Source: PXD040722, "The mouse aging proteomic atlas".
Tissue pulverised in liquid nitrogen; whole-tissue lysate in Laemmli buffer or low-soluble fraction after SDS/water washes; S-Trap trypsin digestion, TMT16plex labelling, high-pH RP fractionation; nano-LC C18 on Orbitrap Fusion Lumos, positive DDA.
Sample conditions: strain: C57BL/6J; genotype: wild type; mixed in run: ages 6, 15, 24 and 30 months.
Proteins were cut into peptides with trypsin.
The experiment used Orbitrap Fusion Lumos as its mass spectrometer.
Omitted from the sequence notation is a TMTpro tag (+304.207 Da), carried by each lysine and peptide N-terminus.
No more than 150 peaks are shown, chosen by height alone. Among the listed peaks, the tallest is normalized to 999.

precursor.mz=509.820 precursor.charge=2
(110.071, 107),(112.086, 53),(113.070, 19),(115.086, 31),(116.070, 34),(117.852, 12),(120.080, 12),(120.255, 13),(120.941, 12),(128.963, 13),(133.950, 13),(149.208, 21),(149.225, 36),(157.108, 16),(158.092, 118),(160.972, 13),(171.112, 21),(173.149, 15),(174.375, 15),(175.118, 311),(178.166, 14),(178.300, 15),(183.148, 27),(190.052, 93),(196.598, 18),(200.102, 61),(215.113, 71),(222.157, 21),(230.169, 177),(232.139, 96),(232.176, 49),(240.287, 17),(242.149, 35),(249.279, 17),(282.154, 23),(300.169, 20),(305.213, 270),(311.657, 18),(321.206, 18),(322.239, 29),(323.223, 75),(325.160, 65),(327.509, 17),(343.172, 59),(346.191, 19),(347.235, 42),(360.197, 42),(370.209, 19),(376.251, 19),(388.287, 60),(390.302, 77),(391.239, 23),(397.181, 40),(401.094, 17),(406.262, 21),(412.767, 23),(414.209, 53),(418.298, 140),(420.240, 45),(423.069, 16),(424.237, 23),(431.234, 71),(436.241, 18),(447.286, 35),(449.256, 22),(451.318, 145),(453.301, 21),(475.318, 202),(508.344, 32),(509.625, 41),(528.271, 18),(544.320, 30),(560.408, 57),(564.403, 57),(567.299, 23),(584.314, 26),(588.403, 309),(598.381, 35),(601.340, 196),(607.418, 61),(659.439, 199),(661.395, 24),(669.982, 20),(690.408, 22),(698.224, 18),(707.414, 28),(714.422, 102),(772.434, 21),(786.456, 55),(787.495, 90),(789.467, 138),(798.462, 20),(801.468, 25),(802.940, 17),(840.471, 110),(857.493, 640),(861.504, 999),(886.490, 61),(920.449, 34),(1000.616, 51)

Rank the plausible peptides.
#1 LGLAQGR 99%

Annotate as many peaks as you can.
175.118 = y1 +R, 232.139 = y2 +G, 360.197 = y3 +Q, 431.234 = y4 +A, 544.320 = y5 +L, 601.340 = y6 +G, 418.298 = b1 +L, 475.318 = b2 +G, 588.403 = b3 +L, 659.439 = b4 +A, 787.495 = b5 +Q, 157.108 = y1-H2O, 158.092 = y1-NH3, 215.113 = y2-NH3, 343.172 = y3-NH3, 414.209 = y4-NH3, 584.314 = y6-NH3, 390.302 = a1, 560.408 = a3, 242.149 = internal-GLA, 370.209 = internal-GLAQ, 112.086 = imm R-NH3, 305.213 = cleaved tag

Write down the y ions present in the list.
y1, y2, y3, y4, y5 and y6.

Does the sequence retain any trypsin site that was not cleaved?
No, none.

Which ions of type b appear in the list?
b1, b2, b3, b4 and b5.